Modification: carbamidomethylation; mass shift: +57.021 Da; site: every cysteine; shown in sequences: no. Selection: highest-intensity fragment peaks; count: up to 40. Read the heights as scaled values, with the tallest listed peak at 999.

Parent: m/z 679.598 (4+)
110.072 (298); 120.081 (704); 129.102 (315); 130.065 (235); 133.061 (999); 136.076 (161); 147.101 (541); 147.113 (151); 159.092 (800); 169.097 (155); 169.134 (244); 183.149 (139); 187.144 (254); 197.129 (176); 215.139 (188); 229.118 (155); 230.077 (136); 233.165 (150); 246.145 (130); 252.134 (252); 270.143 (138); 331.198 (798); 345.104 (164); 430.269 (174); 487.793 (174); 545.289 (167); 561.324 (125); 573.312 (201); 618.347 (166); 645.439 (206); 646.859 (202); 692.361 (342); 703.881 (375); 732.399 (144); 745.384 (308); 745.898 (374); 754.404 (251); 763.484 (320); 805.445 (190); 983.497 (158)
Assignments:
147.113	y1
331.198	y3
430.269	y4
545.289	y5
692.361	y6
805.445	y7
129.102	y1-H2O
233.165	a2
110.072	imm. H
120.081	imm. F
159.092	imm. W
Sequences that fit:
  LFLHGGMDAASKPLNDGWLFDVPSK (fairly high, 90%)
Modified residues: none; Molecular formula: C125H187N31O35S; Intensity explained: 37%; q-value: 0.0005; Measured neutral mass: 2714.363 Da

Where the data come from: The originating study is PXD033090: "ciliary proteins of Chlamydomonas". The origin of the sample is Chlamydomonas reinhardtii. Experimental condition: strain: 21gr (CC-1690, mt+); genotype: wild type; material: cilia. Cleaved with trypsin. MS instrument: Q Exactive HF | fragmentation: HCD.